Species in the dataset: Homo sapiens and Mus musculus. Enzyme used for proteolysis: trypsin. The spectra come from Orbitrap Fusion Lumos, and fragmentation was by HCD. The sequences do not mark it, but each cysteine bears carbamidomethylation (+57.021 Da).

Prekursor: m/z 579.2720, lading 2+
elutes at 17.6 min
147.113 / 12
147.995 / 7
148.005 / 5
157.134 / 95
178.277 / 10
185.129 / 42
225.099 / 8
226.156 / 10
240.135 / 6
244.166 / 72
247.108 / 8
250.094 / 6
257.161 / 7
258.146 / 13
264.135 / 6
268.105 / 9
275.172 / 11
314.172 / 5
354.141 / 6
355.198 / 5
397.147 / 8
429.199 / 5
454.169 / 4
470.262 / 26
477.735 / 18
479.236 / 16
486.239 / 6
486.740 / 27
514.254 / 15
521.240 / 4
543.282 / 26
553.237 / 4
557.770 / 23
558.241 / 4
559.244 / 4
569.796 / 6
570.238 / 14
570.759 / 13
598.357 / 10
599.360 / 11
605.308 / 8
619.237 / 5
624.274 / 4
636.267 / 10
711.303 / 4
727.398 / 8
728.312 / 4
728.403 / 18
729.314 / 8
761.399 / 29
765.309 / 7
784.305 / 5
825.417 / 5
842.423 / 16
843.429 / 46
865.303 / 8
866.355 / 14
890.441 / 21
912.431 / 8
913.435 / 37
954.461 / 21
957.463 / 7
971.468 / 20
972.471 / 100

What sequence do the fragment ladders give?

Since the precursor at m/z 579.2720 has charge 2+, its neutral mass is 1156.529 Da.

y series, reading in from the C-terminus, initial value water plus a proton (19.018):
y1 147.113: +128.095 = K
y2 275.172: +128.059 = Q
y 605.308: +330.136 = an open gap
y 761.399: +156.091 = possibly R, or G + V (order not shown)
y 890.441: +129.042 = E
From the final y ion to the whole peptide (MH+): 267.10 = an open gap

Series: b; read from: N-terminus; start: a proton (1.007):
b 268.105: +267.098 = an open gap
b 397.147: +129.042 = E
b 454.169: +57.022 = G
b 553.237: +99.068 = V
b 624.274: +71.037 = A
b 784.305: +160.031 = C(+57.02)
End of the b ladder to MH+ - H2O: 355.22 = an open gap

Joining the ladders at b 784.305 and y 275.172: 99.07 = V

These steps get as far as (267.098 Da)EGVACVQK, leaving the gaps open.

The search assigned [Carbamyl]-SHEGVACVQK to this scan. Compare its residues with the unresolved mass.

[Carbamyl]-SH weighs 267.097, for the gap of 267.098.
Whole peptide: calculated 1156.530 Da, measured 1156.529.

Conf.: 0.90
Ions assigned: 147.113 [y1+]; 275.172 [y2+]; 605.308 [y5+]; 761.399 [y7+]; 890.441 [y8+]; 514.254 [y9++]; 268.105 [b2+]; 397.147 [b3+]; 454.169 [b4+]; 553.237 [b5+]; 624.274 [b6+]; 784.305 [b7+]; 257.161 [y2-H2O+]; 258.146 [y2-NH3+]; 250.094 [b2-H2O+]; 570.759 [precursor-NH3++]